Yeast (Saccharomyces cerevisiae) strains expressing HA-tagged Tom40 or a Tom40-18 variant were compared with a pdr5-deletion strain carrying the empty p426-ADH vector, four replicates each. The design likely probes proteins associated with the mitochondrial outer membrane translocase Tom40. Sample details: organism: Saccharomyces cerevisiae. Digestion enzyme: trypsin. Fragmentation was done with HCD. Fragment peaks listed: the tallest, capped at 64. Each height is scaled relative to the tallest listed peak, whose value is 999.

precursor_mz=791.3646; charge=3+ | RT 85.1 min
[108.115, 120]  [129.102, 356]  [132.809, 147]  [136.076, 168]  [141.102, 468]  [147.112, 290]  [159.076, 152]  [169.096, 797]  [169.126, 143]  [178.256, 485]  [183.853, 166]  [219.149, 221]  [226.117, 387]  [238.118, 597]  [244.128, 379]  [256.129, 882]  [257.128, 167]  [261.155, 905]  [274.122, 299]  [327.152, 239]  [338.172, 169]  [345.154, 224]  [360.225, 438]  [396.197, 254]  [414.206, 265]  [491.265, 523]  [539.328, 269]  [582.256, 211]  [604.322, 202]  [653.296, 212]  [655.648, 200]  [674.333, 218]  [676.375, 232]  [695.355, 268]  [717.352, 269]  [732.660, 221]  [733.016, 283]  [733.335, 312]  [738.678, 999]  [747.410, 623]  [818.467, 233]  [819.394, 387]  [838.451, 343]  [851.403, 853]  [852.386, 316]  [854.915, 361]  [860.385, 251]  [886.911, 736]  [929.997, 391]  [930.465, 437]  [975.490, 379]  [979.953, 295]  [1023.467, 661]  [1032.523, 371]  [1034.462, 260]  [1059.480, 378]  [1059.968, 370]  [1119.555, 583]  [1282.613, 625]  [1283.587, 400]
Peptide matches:
1) GTPASWASM(ox)NAYSGHSFIMVNK: 0.99
Modified residues: oxidation on M9
Elemental formula: C104H154N28O32S2
Error: -0.2 ppm
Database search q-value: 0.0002
Neutral mass: 2371.072 Da
Order taken from the database: G1-T2, S8-A11, S16-I18
Fragment annotation: y1-H2O 129.102, imm Y 136.076, internal PA-CO 141.102, y1 147.112, b2 159.076, internal PA 169.096, b3-H2O 238.118, y2-NH3 244.128, b3 256.129, y2 261.155, internal ASW 345.154, y3 360.225, b5 414.206, y4 491.265, b6-H2O 582.256, b7-H2O 653.296, y20+++ 738.678, y15-CH4SO++ 819.394, y7 838.451, y15++ 851.403, y16-CH4SO++ 854.915, y16++ 886.911, y8 975.490, y17++ 979.953, y18++ 1023.467, y9 1032.523, y10 1119.555, y11 1282.613